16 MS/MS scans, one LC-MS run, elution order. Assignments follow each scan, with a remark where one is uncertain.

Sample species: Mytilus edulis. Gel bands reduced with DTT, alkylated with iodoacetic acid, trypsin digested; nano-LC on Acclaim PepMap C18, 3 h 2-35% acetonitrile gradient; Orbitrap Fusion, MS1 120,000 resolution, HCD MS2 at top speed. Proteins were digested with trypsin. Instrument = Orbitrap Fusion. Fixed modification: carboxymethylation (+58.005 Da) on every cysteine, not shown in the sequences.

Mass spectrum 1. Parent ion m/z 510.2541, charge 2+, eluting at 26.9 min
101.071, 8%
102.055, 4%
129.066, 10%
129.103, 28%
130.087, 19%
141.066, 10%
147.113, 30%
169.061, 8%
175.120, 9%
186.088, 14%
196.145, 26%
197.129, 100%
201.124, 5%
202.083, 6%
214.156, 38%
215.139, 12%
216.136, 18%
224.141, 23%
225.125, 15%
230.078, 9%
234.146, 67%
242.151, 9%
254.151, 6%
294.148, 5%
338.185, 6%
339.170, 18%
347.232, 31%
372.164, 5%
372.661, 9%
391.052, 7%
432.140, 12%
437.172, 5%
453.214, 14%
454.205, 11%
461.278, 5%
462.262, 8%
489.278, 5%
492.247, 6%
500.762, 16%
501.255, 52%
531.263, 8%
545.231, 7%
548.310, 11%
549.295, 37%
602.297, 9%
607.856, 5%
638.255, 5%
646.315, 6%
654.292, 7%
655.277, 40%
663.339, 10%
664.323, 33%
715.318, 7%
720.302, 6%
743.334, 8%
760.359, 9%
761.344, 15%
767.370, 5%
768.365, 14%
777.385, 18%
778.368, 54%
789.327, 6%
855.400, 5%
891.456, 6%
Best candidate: QLNDSN[Deamidated]LSK
Confidence in the match: 98%
Modifications: deamidation on N6 | Calculated mass: 1018.4931 Da | Mass error: +0.5 ppm | Intensity explained: 64% | Protein's organism: Mytilus edulis | Neutral mass: 1018.494 Da
Fragment matches:
101.071	a1+
129.103	y1-H2O+
130.087	y1-NH3+
147.113	y1+
201.124	internal LS
202.083	internal ND-CO
214.156	a2+
216.136	y2-H2O+
224.141	b2-H2O+
225.125	b2-NH3+
230.078	internal ND
234.146	y2+
242.151	b2+
338.185	b3-H2O+
339.170	b3-NH3+
347.232	y3+
432.140	internal NDSN[Deamidated]
453.214	b4-H2O+
454.205	b4-NH3+
462.262	y4+
501.255	precursor-H2O++
549.295	y5+
646.315	y6-H2O+
655.277	b6-H2O+
664.323	y6+
760.359	y7-H2O+
761.344	y7-NH3+
768.365	b7-H2O+
778.368	y7+
855.400	b8-H2O+
891.456	y8+

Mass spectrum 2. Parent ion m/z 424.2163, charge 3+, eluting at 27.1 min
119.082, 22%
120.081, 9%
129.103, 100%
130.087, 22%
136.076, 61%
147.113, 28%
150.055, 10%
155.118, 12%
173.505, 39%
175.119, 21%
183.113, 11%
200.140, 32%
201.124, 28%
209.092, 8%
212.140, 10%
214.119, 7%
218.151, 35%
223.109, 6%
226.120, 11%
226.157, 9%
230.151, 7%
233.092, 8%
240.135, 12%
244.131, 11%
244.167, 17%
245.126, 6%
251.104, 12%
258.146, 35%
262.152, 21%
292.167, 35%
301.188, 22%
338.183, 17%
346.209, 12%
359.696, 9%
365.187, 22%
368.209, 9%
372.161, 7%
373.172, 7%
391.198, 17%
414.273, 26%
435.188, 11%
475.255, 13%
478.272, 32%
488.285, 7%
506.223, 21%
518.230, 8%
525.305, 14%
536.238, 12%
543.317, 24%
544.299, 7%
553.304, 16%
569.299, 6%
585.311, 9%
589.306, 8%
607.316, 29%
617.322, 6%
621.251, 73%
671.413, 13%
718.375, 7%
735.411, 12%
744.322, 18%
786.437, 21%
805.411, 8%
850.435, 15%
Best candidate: [Formyl]-TKYDKELM[Oxidation]AK
Confidence in the match: 65%
Other contenders: TK[Formyl]YDKELM[Oxidation]AK [15%]; T[Formyl]KYDKELM[Oxidation]AK [10%]
Protein's organism: Mytilus edulis | Neutral mass: 1269.627 Da
Fragment matches (first sequence):
129.103	y1-H2O+
130.087	y1-NH3+
136.076	immonium Y
147.113	y1+
200.140	y2-H2O+
201.124	y2-NH3+
218.151	y2+
230.151	a2+
240.135	b2-H2O+
258.146	b2+
301.188	y3-CH4SO+
359.696	y6-NH3++
365.187	y3+
368.209	y6++
373.172	internal DKE
414.273	y4-CH4SO+
478.272	y4+
518.230	b4-H2O+
536.238	b4+
543.317	y5-CH4SO+
589.306	y5-H2O+
607.316	y5+
671.413	y6-CH4SO+
735.411	y6+
786.437	y7-CH4SO+
850.435	y7+

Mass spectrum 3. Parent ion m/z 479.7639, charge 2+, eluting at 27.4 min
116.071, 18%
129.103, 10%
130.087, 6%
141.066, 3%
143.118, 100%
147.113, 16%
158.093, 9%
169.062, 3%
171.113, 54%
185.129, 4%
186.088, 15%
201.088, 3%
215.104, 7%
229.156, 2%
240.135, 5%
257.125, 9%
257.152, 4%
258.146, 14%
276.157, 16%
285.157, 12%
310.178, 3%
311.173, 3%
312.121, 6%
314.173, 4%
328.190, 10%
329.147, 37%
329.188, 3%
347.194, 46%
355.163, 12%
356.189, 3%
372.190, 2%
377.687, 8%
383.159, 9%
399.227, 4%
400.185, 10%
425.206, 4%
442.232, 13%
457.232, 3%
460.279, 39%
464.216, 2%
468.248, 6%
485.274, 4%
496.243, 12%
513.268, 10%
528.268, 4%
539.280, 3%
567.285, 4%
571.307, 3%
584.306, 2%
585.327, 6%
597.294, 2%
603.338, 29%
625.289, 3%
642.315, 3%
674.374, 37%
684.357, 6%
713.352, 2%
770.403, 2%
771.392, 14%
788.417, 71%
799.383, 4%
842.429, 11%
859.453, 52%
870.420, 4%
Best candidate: VANAE[Methyl]LAEK
Confidence in the match: 90%
Modifications: methylation on E5 | Calculated mass: 957.5131 Da | Mass error: +0.1 ppm | Intensity explained: 81% | Protein's organism: Mytilus edulis | Neutral mass: 957.513 Da
Fragment matches:
129.103	y1-H2O+
130.087	y1-NH3+
143.118	a2+
147.113	y1+
158.093	internal AN-CO
171.113	b2+
185.129	internal LA
186.088	internal AN
201.088	internal AE
215.104	internal AE[Methyl]
229.156	internal E[Methyl]L-CO
257.125	internal ANA
257.152	internal E[Methyl]L
258.146	y2-H2O+
276.157	y2+
285.157	b3+
310.178	internal AE[Methyl]L-H2O
314.173	internal LAE
328.190	internal AE[Methyl]L
329.147	internal NAE[Methyl]
347.194	y3+
399.227	internal AE[Methyl]LA
400.185	internal ANAE[Methyl]
442.232	internal NAE[Methyl]L
457.232	internal E[Methyl]LAE
460.279	y4+
585.327	y5-H2O+
603.338	y5+
674.374	y6+
770.403	y7-H2O+
771.392	y7-NH3+
788.417	y7+
842.429	y8-NH3+
859.453	y8+

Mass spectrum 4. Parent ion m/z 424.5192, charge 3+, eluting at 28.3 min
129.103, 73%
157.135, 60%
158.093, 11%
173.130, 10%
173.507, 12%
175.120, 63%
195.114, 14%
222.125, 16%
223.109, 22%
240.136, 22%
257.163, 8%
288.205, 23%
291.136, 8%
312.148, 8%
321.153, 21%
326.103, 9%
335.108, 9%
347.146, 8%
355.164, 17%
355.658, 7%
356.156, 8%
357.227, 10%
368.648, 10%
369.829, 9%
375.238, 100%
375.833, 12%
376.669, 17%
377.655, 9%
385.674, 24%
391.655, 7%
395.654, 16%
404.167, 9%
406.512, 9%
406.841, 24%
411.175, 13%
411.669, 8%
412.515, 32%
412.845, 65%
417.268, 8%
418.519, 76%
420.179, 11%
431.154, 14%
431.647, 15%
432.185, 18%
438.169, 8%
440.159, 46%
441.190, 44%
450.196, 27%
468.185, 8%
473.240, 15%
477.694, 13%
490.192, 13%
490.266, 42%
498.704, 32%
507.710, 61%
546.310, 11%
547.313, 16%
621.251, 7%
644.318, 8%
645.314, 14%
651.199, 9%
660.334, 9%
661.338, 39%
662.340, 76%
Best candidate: EKDEEIDSIR, carrying a calcium ion in place of two protons (+37.947 Da) at an undetermined site
Confidence in the match: 90%
Protein's organism: Mytilus edulis | Neutral mass: 1270.536 Da
Fragment matches:
158.093	y1-NH3+
175.120	y1+
240.136	b2-H2O+
288.205	y2+
326.103	b5-H2O++
335.108	b5++
355.164	b3-H2O+
357.227	y3-H2O+
375.238	y3+
391.655	b6++
418.519	precursor-H2O+++
440.159	b7-H2O++
441.190	y7-H2O++
450.196	y7++
473.240	y4-NH3+
490.266	y4+
498.704	y8-H2O++
507.710	y8++
651.199	b5-H2O+

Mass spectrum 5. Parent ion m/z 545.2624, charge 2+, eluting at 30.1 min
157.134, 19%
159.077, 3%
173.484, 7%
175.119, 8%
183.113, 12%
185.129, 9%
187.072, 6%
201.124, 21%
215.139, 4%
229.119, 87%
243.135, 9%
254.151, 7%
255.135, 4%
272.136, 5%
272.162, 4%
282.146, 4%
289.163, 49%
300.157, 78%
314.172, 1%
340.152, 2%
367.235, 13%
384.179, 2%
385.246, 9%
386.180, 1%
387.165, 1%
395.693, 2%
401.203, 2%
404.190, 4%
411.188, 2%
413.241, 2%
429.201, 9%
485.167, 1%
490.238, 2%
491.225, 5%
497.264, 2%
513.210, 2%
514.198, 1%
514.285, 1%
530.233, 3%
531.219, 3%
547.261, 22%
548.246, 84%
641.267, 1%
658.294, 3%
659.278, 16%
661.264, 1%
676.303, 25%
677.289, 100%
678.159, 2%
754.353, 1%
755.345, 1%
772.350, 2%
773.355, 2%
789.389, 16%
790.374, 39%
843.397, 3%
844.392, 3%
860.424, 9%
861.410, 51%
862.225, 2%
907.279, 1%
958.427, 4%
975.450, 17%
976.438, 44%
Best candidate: IDALEGSN[Deamidated]NR
Confidence in the match: 99%
Modifications: deamidation on N8 | Calculated mass: 1088.5098 Da | Mass error: +0.4 ppm | Intensity explained: 80% | Protein's organism: Mytilus edulis | Neutral mass: 1088.510 Da
Fragment matches:
157.134	internal AL-CO
159.077	internal DA-CO
175.119	y1+
185.129	internal AL
187.072	internal DA
201.124	a2+
215.139	internal LE-CO
229.119	b2+
243.135	internal LE
272.136	y2-NH3+
272.162	a3+
282.146	b3-H2O+
289.163	y2+
300.157	b3+
314.172	internal ALE
385.246	a4+
386.180	y3-H2O+
387.165	y3-NH3+
395.693	y7++
404.190	y3+
413.241	b4+
429.201	internal DALE
491.225	y4+
530.233	y5-H2O+
531.219	y5-NH3+
548.246	y5+
659.278	y6-H2O+
677.289	y6+
790.374	y7+
843.397	y8-H2O+
861.410	y8+
958.427	y9-H2O+
976.438	y9+

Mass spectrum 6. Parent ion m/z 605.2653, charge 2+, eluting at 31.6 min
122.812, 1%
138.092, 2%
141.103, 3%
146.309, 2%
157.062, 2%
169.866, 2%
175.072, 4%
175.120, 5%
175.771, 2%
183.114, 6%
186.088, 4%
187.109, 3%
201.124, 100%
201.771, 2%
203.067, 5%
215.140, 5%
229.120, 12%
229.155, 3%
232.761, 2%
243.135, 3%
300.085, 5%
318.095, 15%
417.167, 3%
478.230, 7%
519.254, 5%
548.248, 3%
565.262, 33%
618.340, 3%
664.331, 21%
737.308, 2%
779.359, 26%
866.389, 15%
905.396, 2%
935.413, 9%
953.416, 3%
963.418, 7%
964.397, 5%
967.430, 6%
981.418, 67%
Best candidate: DLDSDVSS[Formyl]STR
Confidence in the match: 30%
Other contenders: DLDSDVSSS[Formyl]TR [30%]; DLDSDVSSST[Formyl]R [25%]
Protein's organism: Mytilus edulis | Neutral mass: 1208.516 Da
Fragment matches (first sequence):
175.072	internal DS-CO
175.120	y1+
187.109	internal VS
201.124	a2+
203.067	internal DS
229.120	b2+
300.085	internal DSD-H2O
318.095	internal DSD
417.167	internal DSDV
478.230	y4+
565.262	y5+
664.331	y6+
779.359	y7+
866.389	y8+
964.397	y9-NH3+
981.418	y9+

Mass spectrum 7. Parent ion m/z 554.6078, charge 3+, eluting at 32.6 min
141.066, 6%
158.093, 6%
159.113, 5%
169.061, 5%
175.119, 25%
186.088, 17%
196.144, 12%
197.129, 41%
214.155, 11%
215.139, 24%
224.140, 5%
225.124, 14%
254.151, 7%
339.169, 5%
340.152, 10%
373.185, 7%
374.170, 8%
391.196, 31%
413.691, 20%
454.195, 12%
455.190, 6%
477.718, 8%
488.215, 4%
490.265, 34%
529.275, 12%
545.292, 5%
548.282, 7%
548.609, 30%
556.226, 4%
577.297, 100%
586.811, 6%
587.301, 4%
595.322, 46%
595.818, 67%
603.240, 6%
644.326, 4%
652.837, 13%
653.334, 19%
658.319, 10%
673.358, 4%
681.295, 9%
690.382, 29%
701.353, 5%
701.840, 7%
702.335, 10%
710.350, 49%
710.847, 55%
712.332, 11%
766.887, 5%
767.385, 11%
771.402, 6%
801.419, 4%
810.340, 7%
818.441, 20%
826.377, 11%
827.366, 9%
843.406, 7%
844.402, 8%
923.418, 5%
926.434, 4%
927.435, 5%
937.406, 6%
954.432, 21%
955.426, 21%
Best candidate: QLDDTRN[Deamidated]QLSVSER
Confidence in the match: 85%
Other contenders: QLDDTRNQ[Deamidated]LSVSER [10%]
Modifications: deamidation on N7 | Calculated mass: 1660.8016 Da | Mass error: -0.0 ppm | Intensity explained: 66% | Protein's organism: Mytilus edulis | Neutral mass: 1660.802 Da
Fragment matches (first sequence):
158.093	y1-NH3+
175.119	y1+
214.155	a2+
224.140	b2-H2O+
225.124	b2-NH3+
339.169	b3-H2O+
340.152	b3-NH3+
373.185	y3-H2O+
374.170	y3-NH3+
391.196	y3+
413.691	b7-H2O++
454.195	b4-H2O+
477.718	b8-H2O++
488.215	internal DDTR
490.265	y4+
545.292	y9++
548.609	precursor-H2O+++
556.226	b5-NH3+
577.297	y5+
586.811	y10-H2O++
587.301	y10-NH3++
595.818	y10++
644.326	y11-H2O++
653.334	y11++
673.358	y6-NH3+
690.382	y6+
701.840	y12-H2O++
702.335	y12-NH3++
710.847	y12++
712.332	b6-NH3+
767.385	y13++
801.419	y7-NH3+
818.441	y7+
826.377	b7-H2O+
827.366	b7-NH3+
954.432	b8-H2O+
955.426	b8-NH3+

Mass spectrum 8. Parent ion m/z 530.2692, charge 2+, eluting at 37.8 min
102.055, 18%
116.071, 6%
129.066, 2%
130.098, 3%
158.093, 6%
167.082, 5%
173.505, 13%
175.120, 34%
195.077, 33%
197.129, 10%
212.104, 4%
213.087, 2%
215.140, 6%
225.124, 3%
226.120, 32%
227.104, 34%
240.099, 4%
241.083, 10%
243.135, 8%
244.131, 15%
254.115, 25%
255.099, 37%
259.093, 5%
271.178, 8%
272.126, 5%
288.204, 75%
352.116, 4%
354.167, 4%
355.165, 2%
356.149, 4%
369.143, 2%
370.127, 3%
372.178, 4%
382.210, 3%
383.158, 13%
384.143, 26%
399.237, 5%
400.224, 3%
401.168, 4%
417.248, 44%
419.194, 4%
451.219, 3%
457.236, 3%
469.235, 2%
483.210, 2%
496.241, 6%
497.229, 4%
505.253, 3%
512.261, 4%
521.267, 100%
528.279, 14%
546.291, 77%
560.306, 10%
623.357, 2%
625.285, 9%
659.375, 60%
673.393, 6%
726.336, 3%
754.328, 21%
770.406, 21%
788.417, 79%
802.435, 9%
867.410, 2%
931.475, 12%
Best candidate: QE[Methyl]ELEEIR
Confidence in the match: 90%
Modifications: methylation on E2 | Calculated mass: 1058.5244 Da | Mass error: -0.5 ppm | Intensity explained: 78% | Protein's organism: Mytilus edulis | Neutral mass: 1058.524 Da
Fragment matches:
102.055	immonium E
158.093	y1-NH3+
175.120	y1+
215.140	internal EL-CO
225.124	internal EL-H2O
241.083	internal EE-H2O
243.135	internal EL
244.131	a2+
254.115	b2-H2O+
255.099	b2-NH3+
259.093	internal EE
271.178	y2-NH3+
272.126	b2+
288.204	y2+
354.167	internal ELE-H2O
372.178	internal ELE
383.158	b3-H2O+
384.143	b3-NH3+
399.237	y3-H2O+
400.224	y3-NH3+
401.168	b3+
417.248	y3+
457.236	y7-H2O++
496.241	b4-H2O+
497.229	b4-NH3+
521.267	precursor-H2O++
528.279	y4-H2O+
546.291	y4+
625.285	b5-H2O+
659.375	y5+
754.328	b6-H2O+
770.406	y6-H2O+
788.417	y6+
867.410	b7-H2O+
931.475	y7+

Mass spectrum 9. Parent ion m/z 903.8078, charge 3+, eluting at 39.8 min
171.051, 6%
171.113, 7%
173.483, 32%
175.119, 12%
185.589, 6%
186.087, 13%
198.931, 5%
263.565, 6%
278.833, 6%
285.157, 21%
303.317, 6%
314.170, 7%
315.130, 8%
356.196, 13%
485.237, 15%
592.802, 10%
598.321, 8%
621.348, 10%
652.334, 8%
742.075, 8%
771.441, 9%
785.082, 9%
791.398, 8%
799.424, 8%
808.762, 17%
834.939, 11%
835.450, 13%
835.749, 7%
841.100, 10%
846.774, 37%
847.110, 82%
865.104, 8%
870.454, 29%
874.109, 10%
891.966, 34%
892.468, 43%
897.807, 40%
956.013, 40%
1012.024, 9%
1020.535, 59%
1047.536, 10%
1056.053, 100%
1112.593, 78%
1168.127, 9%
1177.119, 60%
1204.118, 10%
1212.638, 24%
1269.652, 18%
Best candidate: VANAELAEKNANLERENAGLQNALR as its M+1 isotope
Confidence in the match: 99%
Modifications: none | Calculated mass: 2707.4002 Da | Intensity explained: 84% | Protein's organism: Mytilus edulis | Neutral mass: 2708.402 Da (M+1 peak)
Fragment matches:
171.113	b2+
175.119	y1+
186.087	internal AN
285.157	b3+
314.170	internal AEL
315.130	internal NAE
356.196	b4+
485.237	b5+
598.321	b6+
621.348	y11++
652.334	b7-NH3+
771.441	y7+
799.424	y14++
808.762	y22+++
834.939	y15++
846.774	y23+++
847.110	y23+++ iso1
870.454	y24+++
891.966	y16++
892.468	y16++ iso1
897.807	precursor-NH3+++
956.013	y17++
1012.024	y18-NH3++
1020.535	y18++
1047.536	y19-NH3++
1056.053	y19++
1112.593	y20++
1177.119	y21++
1204.118	y22-NH3++
1212.638	y22++
1269.652	y23++

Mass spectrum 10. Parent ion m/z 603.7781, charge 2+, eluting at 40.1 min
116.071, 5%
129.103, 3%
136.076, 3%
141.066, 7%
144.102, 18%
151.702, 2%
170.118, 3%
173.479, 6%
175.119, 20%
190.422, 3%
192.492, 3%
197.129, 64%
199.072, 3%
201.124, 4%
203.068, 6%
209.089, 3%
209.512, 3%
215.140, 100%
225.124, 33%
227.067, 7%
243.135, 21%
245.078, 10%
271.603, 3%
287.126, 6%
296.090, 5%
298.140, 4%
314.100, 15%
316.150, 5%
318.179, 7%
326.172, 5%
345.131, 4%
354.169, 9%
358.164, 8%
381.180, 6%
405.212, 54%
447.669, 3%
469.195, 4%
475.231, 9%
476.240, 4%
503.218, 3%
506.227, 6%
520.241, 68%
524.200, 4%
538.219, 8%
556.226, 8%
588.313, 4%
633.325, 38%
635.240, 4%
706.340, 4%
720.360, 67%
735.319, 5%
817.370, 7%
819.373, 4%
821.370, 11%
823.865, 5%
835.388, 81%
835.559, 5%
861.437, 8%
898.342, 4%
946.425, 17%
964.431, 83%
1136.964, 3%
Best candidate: ELEDSLDSE[Methyl]R
Confidence in the match: 90%
Modifications: methylation on E9 | Calculated mass: 1205.5412 Da | Mass error: +0.4 ppm | Intensity explained: 71% | Protein's organism: Mytilus edulis | Neutral mass: 1205.542 Da
Fragment matches:
175.119	y1+
201.124	internal SL
203.068	internal DS
215.140	a2+
225.124	b2-H2O+
227.067	internal ED-H2O
243.135	b2+
245.078	internal ED
318.179	y2+
354.169	b3-H2O+
358.164	internal LED
405.212	y3+
469.195	b4-H2O+
503.218	y4-NH3+
520.241	y4+
556.226	b5-H2O+
633.325	y5+
720.360	y6+
817.370	y7-H2O+
835.388	y7+
946.425	y8-H2O+
964.431	y8+

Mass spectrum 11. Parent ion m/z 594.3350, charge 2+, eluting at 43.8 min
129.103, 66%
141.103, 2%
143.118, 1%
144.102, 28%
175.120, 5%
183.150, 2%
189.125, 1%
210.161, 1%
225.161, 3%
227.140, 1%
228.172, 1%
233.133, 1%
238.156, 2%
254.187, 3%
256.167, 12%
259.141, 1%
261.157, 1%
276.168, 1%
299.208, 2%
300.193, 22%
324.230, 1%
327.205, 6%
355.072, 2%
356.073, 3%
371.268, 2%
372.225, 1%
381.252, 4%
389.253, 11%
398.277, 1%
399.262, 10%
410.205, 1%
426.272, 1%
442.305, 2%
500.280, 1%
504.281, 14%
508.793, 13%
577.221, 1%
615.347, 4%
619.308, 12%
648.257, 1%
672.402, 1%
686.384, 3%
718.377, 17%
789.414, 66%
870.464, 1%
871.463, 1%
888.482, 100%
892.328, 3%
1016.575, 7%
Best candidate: no peptide assigned
Neutral mass: 1186.655 Da

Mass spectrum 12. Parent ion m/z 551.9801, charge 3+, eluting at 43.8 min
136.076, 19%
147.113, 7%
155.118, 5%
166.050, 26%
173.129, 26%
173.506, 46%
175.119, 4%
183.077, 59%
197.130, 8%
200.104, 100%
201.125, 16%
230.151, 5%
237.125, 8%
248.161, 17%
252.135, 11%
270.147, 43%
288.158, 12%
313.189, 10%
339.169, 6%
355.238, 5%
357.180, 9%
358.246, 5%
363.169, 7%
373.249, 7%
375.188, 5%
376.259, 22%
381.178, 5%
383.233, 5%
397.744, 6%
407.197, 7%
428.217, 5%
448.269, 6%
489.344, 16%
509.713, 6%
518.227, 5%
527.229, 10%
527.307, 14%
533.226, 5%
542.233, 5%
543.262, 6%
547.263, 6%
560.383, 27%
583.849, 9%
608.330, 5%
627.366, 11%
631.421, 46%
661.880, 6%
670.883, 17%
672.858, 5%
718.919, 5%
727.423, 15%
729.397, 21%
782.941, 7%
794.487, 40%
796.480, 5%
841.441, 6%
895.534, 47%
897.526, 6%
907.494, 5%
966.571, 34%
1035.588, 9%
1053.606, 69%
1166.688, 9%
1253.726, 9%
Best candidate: AQLSSLSATYAALKTK as its M+1 isotope
Confidence in the match: 99%
Modifications: none | Calculated mass: 1651.9145 Da | Intensity explained: 75% | Protein's organism: Mytilus edulis | Neutral mass: 1652.918 Da (M+1 peak)
Fragment matches:
136.076	immonium Y
147.113	y1+
173.129	internal LS-CO
183.077	b2-NH3+
200.104	b2+
201.125	internal LS
230.151	y2-H2O+
248.161	y2+
270.147	internal LSS-H2O
288.158	internal LSS
313.189	b3+
358.246	y3-H2O+
376.259	y3+
397.744	y7++
407.197	internal ATYA
448.269	y8++
489.344	y4+
527.307	y10++
560.383	y5+
583.849	y11++
627.366	y12++
631.421	y6+
661.880	y13-H2O++
670.883	y13++
718.919	y14-NH3++
727.423	y14++
782.941	y15-NH3++
794.487	y7+
841.441	b9-H2O+
895.534	y8+
966.571	y9+
1035.588	y10-H2O+
1053.606	y10+
1166.688	y11+
1253.726	y12+

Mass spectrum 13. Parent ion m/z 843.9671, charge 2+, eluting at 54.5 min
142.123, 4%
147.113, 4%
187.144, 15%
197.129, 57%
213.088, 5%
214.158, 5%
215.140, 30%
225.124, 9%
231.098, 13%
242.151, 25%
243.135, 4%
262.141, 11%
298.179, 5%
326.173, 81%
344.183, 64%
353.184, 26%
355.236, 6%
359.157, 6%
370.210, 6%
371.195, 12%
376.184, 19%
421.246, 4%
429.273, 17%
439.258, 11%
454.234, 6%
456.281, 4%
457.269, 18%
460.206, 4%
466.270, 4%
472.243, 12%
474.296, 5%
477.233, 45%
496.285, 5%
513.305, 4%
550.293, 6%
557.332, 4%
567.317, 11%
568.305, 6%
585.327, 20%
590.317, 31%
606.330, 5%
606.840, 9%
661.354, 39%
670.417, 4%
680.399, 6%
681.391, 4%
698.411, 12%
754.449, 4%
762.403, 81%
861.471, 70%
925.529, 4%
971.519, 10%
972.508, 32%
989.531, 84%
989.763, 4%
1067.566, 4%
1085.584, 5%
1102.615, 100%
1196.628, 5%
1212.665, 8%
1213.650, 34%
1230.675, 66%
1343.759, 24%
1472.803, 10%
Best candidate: unknown
Neutral mass: 1685.920 Da

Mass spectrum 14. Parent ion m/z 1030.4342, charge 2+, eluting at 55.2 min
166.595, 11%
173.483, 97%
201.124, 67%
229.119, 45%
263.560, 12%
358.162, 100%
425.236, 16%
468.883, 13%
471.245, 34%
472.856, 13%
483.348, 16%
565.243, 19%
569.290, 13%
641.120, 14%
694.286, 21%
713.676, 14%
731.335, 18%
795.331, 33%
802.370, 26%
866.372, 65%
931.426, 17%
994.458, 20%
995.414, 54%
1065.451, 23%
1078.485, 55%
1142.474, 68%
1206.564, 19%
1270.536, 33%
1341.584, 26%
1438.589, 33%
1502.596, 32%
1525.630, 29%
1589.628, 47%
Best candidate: DLELSCAQFEATEQ[Deamidated]NM[Oxidation]R
Confidence in the match: 55%
Other contenders: DLELSCAQFEATEQN[Deamidated]M[Oxidation]R [40%]
Protein's organism: Mytilus edulis | Neutral mass: 2058.854 Da
Fragment matches (first sequence):
201.124	a2+
229.119	b2+
358.162	b3+
471.245	b4+
565.243	y4+
694.286	y5+
731.335	y6-CH4SO+
795.331	y6+
802.370	y7-CH4SO+
866.372	y7+
995.414	y8+
1065.451	b9+
1078.485	y9-CH4SO+
1142.474	y9+
1270.536	y10+
1341.584	y11+
1438.589	y12-CH4SO+
1502.596	y12+
1525.630	y13-CH4SO+
1589.628	y13+

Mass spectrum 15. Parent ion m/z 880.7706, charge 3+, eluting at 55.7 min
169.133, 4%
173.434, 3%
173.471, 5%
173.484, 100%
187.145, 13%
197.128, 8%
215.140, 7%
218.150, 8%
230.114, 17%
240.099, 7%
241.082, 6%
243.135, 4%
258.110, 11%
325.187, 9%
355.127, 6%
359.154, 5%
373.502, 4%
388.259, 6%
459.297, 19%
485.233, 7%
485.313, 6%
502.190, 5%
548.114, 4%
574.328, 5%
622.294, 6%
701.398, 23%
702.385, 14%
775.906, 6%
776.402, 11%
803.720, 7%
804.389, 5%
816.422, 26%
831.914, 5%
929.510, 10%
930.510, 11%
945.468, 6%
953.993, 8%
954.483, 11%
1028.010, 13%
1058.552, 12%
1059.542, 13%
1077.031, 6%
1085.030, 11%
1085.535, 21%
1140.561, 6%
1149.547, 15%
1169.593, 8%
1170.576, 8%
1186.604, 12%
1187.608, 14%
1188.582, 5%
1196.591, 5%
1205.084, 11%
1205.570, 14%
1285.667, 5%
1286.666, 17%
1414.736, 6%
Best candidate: LTQENFDLQHQVQ[Deamidated]ELDGANAGLAK
Confidence in the match: 85%
Modifications: deamidation on Q13 | Calculated mass: 2639.2827 Da | Mass error: +2.7 ppm | Intensity explained: 57% | Protein's organism: Mytilus edulis | Neutral mass: 2639.290 Da
Fragment matches:
187.145	a2+
197.128	b2-H2O+
215.140	b2+
218.150	y2+
230.114	internal TQ
240.099	internal QE-H2O
243.135	internal EL
258.110	internal QE
325.187	b3-H2O+
388.259	y4+
459.297	y5+
701.398	y8+
776.402	y15++
816.422	y9+
831.914	y16-NH3++
929.510	y10+
930.510	y10+ iso1
945.468	y18-H2O++
954.483	y18++
1028.010	y19++
1058.552	y11+
1085.030	y20++
1085.535	y20++ iso1
1140.561	y21-H2O++
1149.547	y21++
1169.593	y12-H2O+
1170.576	y12-NH3+
1187.608	y12+
1205.084	y22-NH3++
1286.666	y13+
1414.736	y14+

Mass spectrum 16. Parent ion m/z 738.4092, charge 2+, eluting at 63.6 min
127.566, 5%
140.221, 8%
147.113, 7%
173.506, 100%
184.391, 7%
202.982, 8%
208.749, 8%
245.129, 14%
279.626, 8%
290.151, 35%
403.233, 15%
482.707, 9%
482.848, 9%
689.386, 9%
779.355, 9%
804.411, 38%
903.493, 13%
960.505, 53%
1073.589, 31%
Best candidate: AAFLLGVN[Deamidated]SNDLLK
Confidence in the match: 90%
Other contenders: AAFLLGVNSN[Deamidated]DLLK [10%]
Modifications: deamidation on N8 | Calculated mass: 1474.8031 Da | Mass error: +0.5 ppm | Intensity explained: 52% | Protein's organism: Mytilus edulis | Neutral mass: 1474.804 Da
Fragment matches (first sequence):
147.113	y1+
290.151	b3+
403.233	b4+
689.386	y6+
804.411	y7+
903.493	y8+
960.505	y9+
1073.589	y10+